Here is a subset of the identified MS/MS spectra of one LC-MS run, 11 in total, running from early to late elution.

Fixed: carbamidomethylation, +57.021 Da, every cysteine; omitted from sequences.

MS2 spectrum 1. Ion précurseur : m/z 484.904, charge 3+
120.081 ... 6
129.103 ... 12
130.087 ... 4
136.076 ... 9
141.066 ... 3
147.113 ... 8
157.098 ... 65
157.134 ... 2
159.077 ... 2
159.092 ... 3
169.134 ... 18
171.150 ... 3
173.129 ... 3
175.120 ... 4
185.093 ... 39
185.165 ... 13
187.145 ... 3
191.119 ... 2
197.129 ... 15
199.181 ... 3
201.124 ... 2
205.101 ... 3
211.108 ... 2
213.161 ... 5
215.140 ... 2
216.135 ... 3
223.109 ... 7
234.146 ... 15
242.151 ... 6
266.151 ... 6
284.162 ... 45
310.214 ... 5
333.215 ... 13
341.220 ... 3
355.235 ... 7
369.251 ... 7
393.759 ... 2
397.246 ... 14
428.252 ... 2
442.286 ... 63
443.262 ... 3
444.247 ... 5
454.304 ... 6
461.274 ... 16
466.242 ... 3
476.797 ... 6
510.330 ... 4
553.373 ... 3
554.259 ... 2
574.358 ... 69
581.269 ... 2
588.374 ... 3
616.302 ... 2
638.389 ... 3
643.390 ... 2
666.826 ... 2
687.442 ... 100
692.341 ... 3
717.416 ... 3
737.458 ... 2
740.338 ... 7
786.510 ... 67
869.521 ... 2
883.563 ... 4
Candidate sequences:
1. ADELKEVSDGYAR, very likely
Mods: none
Ions assigned: 136.08: imm. Y; 175.12: y1; 466.24: y4; 159.08: a2; 581.27: y5
Further peaks fit a co-eluting peptide: SPVILQVSK, charge 2, m/z 485.80; its peaks: 147.11: y1; 185.09: b2; 234.15: y2; 284.16: b3; 333.22: y3; 397.25: b4; 461.27: y4; 510.33: b5; 574.36: y5; 638.39: b6; 687.44: y6; 737.46: b7; 786.51: y7; 883.56: y8

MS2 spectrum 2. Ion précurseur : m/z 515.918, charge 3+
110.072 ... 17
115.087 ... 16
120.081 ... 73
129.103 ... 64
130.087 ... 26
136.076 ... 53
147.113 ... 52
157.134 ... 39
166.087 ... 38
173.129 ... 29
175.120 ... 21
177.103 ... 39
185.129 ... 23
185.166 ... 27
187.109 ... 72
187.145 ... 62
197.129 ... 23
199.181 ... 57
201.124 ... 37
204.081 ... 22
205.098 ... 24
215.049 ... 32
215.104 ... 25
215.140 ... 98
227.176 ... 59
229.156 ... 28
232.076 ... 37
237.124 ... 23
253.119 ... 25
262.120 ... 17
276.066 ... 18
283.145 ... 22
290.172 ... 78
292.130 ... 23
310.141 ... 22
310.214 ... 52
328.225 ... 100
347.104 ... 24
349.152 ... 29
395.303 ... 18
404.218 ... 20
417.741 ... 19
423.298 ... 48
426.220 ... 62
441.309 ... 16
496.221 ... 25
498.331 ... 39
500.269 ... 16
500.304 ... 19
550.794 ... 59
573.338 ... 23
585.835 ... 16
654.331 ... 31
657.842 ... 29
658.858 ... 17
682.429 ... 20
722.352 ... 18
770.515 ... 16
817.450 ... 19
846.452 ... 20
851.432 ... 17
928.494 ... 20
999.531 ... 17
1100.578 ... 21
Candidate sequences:
1. ACDVTADMHITAIK, near certain
Mods: only the fixed ones
Ions assigned: 129.10: y1-H2O; 550.79: y10(2+); 147.11: y1; 232.08: b2; 657.84: y12(2+); 130.09: y1-NH3; 347.10: b3; 204.08: a2; 1100.58: y10; 928.49: y8; 682.43: y6; 999.53: y9; 110.07: imm. H; 500.27: y9(2+)

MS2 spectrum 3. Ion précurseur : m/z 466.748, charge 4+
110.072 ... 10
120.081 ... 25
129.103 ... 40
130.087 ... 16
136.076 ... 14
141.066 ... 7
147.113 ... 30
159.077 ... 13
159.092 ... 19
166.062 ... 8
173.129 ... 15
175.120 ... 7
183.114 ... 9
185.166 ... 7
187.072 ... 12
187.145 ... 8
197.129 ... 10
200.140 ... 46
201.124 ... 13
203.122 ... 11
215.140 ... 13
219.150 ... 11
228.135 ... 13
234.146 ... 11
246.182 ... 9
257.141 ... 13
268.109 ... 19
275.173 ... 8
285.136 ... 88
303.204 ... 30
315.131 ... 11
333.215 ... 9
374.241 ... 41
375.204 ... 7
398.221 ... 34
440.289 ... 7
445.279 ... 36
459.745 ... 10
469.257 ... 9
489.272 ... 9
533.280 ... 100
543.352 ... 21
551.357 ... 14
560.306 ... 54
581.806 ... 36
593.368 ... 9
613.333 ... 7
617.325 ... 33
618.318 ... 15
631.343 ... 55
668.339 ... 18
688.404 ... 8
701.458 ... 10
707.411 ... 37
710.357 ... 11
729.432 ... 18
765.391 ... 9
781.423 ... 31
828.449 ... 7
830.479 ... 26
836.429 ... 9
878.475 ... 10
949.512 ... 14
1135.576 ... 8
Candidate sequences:
1. FHLALDRPDPAADAAGVK, near certain
Mods: none
Ions assigned: 533.28: b9(2+); 285.14: b2; 631.34: y7; 560.31: y6; 374.24: y4; 129.10: y1-H2O; 581.81: b10(2+); 445.28: y5; 398.22: b3; 617.33: b11(2+); 781.42: y9-H2O; 147.11: y1; 303.20: y3; 120.08: imm. F; 130.09: y1-NH3; 159.08: int. AD-CO; 257.14: a2; 228.14: int. AGV; 187.07: int. AD; 315.13: int. DAAG; 710.36: b13(2+); 110.07: imm. H; 469.26: b4; 246.18: y2; 613.33: y7-H2O
Further peaks fit a co-eluting peptide: VTWPIVSK, charge 2, m/z 465.28; its peaks: 201.12: b2; 234.15: y2; 333.22: y3; 543.35: y5; 729.43: y6; 830.48: y7

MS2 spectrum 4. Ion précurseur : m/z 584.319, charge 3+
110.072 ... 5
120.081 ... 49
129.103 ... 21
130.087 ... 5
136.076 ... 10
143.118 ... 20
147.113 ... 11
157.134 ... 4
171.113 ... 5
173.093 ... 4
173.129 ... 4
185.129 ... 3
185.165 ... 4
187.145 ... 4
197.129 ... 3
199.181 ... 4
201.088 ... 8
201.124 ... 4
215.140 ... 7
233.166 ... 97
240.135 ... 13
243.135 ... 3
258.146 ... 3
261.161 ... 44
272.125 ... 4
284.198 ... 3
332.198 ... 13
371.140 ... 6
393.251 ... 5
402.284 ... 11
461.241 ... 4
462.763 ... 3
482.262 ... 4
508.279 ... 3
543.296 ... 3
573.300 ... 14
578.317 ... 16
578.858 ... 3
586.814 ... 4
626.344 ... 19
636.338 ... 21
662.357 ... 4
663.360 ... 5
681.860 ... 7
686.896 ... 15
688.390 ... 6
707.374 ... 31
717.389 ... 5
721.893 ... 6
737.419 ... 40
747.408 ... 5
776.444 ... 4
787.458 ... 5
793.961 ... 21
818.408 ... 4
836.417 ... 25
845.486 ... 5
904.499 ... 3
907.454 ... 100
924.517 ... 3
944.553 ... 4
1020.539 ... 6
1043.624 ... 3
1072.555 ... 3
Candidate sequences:
1. EKIEPVMHVVELAEK, very likely
Mods: none
Ions assigned: 129.10: y1-H2O; 626.34: y11(2+); 578.32: p-H2O(3+); 240.14: b2-H2O; 147.11: y1; 681.86: y12-H2O(2+); 688.39: y6; 747.41: y13(2+); 110.07: imm. H; 130.09: y1-NH3; 787.46: y7; 482.26: b4-H2O; 258.15: b2; 924.52: y8; 462.76: y8(2+)
Further peaks fit a co-eluting peptide: FLAEAGADFVK, charge 2, m/z 584.31; its peaks: 261.16: b2; 332.20: b3; 393.25: y3; 461.24: b4; 508.28: y4; 636.34: y6; 707.37: y7; 836.42: y8; 907.45: y9; 1020.54: y10

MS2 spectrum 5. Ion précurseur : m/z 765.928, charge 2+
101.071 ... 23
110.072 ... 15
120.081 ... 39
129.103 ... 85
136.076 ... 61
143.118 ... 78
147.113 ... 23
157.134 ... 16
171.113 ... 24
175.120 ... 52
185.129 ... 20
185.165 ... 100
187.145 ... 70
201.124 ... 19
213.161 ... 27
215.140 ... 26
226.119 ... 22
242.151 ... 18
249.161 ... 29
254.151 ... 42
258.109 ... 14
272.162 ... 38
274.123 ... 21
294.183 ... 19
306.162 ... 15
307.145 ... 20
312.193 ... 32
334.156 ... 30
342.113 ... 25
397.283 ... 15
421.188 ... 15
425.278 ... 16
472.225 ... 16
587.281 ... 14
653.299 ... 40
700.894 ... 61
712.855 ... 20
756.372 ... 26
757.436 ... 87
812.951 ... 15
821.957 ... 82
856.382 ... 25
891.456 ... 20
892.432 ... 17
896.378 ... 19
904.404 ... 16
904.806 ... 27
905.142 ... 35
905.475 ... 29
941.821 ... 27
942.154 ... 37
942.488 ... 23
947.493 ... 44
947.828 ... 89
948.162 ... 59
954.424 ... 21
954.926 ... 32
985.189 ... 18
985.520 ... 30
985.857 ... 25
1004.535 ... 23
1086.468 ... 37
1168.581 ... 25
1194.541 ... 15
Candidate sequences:
1. LAVGSVIESSLDKGR, very likely
Mods: none
Ions assigned: 175.12: y1; 1004.54: y9; 891.46: y8; 185.13: b2; 157.13: a2

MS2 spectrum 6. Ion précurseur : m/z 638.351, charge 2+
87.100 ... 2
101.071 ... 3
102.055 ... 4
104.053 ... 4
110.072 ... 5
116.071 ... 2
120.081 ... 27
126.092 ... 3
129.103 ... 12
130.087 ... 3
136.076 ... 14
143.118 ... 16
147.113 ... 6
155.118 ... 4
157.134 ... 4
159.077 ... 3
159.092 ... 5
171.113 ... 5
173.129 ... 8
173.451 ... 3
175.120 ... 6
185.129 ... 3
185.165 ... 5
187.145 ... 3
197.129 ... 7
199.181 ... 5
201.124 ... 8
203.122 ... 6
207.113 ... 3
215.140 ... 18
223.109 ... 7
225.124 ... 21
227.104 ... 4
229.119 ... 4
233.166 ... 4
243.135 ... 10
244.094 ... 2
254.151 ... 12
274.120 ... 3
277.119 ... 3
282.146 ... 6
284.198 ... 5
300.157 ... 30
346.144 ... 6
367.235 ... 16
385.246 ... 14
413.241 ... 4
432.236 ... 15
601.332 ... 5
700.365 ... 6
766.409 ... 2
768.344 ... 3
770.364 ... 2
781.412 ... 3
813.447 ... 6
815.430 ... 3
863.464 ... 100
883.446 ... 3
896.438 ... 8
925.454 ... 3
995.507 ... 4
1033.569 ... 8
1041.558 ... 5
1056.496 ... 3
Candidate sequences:
1. ELGIPEYLVSR, near certain
Mods: none
Ions assigned: 863.46: y7; 300.16: b3; 225.12: b2-H2O; 215.14: a2; 143.12: int. LG-CO; 432.24: y7(2+); 136.08: imm. Y; 385.25: a4; 243.14: b2; 1033.57: y9; 175.12: y1; 282.15: b3-H2O; 284.20: int. LGI; 171.11: int. LG; 227.10: int. PE; 102.06: a1; 413.24: b4; 766.41: y6

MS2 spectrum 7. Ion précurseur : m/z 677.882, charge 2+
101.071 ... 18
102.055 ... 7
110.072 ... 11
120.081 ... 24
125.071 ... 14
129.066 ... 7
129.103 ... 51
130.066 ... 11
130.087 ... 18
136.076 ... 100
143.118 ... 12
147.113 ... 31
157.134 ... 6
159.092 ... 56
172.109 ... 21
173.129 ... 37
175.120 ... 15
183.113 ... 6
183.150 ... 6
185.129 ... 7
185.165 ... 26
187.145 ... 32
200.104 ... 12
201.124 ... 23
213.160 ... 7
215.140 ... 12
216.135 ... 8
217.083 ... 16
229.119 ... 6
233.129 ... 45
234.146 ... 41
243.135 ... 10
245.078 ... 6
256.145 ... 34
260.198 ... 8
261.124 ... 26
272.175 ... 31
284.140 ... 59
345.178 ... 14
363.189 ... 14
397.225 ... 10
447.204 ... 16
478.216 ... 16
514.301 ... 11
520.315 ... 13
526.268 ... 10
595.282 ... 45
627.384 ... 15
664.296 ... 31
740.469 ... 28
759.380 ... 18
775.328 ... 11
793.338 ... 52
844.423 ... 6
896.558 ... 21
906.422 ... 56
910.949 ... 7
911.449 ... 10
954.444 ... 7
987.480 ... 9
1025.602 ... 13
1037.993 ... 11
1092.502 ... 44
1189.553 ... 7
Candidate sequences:
1. TDIEGVLIIEPR, very likely
Mods: none
Ions assigned: 272.18: y2; 740.47: y6; 896.56: y8; 217.08: b2; 627.38: y5; 175.12: y1; 1025.60: y9; 514.30: y4; 102.06: imm. E
Further peaks fit a co-eluting peptide: YPWIEWDESK, charge 2, m/z 676.81; its peaks: 147.11: y1; 234.15: y2; 261.12: b2; 363.19: y3; 447.20: b3; 478.22: y4; 664.30: y5; 793.34: y6; 906.42: y7; 1092.50: y8; 1189.55: y9

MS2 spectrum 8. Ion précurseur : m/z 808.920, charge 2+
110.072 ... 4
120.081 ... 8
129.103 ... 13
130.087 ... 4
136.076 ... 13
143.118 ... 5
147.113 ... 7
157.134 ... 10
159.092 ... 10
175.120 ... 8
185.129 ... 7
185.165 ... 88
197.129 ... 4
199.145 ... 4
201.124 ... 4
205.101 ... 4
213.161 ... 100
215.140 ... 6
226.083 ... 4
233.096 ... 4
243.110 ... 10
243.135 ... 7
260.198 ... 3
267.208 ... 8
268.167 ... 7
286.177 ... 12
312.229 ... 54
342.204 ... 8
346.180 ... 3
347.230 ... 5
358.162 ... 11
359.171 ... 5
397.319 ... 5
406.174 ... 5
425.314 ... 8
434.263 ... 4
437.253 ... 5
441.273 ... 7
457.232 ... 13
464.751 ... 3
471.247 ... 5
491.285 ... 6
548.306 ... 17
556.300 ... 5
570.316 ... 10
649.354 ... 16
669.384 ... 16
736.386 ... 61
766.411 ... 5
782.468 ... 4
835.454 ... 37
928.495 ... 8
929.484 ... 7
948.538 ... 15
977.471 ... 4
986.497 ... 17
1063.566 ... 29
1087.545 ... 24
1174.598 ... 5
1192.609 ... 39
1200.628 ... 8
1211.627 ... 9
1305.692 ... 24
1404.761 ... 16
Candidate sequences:
1. LATMLTGYTIDVYR, very likely
Mods: none
Ions assigned: 1087.55: y9; 986.50: y8; 136.08: imm. Y; 286.18: b3; 157.13: a2; 1200.63: y10; 175.12: y1; 929.48: y7; 185.13: b2; 268.17: b3-H2O; 766.41: y6; 437.25: y3

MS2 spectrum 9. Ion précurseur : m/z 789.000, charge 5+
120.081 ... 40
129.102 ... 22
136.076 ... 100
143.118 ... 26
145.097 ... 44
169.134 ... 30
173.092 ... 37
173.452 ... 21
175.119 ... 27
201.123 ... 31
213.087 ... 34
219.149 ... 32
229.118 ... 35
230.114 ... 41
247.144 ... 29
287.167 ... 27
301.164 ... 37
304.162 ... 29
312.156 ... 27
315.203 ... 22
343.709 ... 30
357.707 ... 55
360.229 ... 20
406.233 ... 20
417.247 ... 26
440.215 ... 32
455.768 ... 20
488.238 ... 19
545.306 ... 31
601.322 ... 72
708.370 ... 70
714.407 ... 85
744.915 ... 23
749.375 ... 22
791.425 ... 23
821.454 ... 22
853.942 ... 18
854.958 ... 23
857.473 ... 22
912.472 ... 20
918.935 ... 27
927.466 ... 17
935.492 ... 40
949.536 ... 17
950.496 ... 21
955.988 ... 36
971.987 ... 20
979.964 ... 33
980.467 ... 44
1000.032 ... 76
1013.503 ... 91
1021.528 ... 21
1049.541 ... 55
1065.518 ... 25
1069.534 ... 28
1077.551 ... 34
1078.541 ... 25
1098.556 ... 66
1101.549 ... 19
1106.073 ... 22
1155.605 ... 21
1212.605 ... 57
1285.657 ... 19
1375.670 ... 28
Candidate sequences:
1. HGHVGIIPVFTDGQRPSTVPDVQQYYNNLYQIER, near certain
Mods: none
Ions assigned: 136.08: imm. Y; 714.41: b7; 1000.03: b19(2+); 601.32: b6; 708.37: y5; 1212.61: y9; 357.71: b7(2+); 1049.54: y8; 935.49: y7; 120.08: imm. F; 301.16: b6(2+); 213.09: int. PD; 440.22: int. PDVQ; 219.15: int. VF-CO; 201.12: int. TV; 545.31: y4; 304.16: y2; 247.14: int. VF; 1375.67: y10; 312.16: int. VPD; 175.12: y1; 417.25: y3; 1078.54: b29(3+); 821.45: y6; 1106.07: b21(2+); 1155.61: b22(2+); 950.50: b18(2+); 455.77: b9(2+); 406.23: b8(2+); 488.24: b5

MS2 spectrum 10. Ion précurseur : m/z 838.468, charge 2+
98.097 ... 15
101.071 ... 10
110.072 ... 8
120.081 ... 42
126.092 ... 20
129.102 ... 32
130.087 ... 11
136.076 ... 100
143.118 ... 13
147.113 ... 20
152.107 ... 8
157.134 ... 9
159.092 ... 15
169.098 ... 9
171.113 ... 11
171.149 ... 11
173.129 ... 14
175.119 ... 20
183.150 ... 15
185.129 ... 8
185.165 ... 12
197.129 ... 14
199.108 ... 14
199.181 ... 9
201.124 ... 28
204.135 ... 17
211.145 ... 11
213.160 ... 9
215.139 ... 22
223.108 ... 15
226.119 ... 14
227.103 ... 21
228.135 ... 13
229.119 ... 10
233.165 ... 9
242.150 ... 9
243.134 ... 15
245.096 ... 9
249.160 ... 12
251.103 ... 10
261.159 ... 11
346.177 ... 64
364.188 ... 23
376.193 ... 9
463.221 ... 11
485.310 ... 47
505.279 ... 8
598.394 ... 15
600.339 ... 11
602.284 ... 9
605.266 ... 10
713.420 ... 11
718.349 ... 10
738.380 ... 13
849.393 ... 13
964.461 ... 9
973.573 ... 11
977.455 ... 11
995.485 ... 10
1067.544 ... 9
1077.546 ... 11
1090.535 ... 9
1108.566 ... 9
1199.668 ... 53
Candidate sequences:
1. LSYLPEFLDLPQIK, near certain
Mods: none
Ions assigned: 136.08: imm. Y; 346.18: b3-H2O; 1199.67: y10; 485.31: y4; 120.08: imm. F; 129.10: y1-H2O; 201.12: b2; 364.19: b3; 227.10: int. PE; 147.11: y1; 598.39: y5; 223.11: int. SY-CO; 183.15: int. LP-CO; 199.11: int. PE-CO; 173.13: a2; 226.12: int. PQ; 211.15: int. LP; 261.16: int. FL; 600.34: y10(2+); 973.57: y8; 130.09: y1-NH3; 713.42: y6; 101.07: imm. Q; 229.12: int. LD; 251.10: int. SY; 242.15: int. QI; 233.17: int. FL-CO; 602.28: int. PEFLD

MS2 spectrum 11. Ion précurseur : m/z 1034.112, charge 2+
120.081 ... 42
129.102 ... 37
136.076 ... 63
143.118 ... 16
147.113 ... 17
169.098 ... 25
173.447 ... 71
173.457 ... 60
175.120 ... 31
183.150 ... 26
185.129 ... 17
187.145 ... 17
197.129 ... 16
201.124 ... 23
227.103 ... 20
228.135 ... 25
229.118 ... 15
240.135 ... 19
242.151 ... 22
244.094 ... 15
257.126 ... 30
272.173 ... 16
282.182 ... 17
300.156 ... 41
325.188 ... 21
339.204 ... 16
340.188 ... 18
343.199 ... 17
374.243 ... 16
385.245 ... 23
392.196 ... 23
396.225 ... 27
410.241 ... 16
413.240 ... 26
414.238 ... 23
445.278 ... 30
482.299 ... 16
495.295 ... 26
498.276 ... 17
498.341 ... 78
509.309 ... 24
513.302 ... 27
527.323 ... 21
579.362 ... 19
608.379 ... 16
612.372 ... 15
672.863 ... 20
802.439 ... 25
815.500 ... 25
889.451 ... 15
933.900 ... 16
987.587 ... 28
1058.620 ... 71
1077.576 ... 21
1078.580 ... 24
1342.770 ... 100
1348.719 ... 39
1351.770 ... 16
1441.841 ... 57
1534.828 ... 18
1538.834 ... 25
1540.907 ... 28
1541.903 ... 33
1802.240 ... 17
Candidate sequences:
1. IGLGSVVVGNIAATSAVIAGAVK, very likely
Mods: none
Ions assigned: 1342.77: y15; 1058.62: y12; 1441.84: y16; 129.10: y1-H2O; 1541.90: y17 13C; 445.28: y5; 1540.91: y17; 987.59: y11; 228.14: int. GLG; 815.50: y9; 509.31: b6-H2O; 385.25: int. SVVV; 242.15: int. IAG; 527.32: b6; 147.11: y1; 343.20: int. GSVV; 608.38: b7-H2O; 374.24: y4; 410.24: b5-H2O; 143.12: a2

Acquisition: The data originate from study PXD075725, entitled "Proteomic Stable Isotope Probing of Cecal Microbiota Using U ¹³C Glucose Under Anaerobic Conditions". Conditions of this sample: organism: mouse cecal microbiota; treatment: 100% U-13C glucose labelling; medium: deoxygenated M9 medium with 0.3 g/L sodium thioglycolate; setting: anaerobic incubation. The peptides come from proteins digested with trypsin. Acquired on Orbitrap Fusion Lumos with HCD.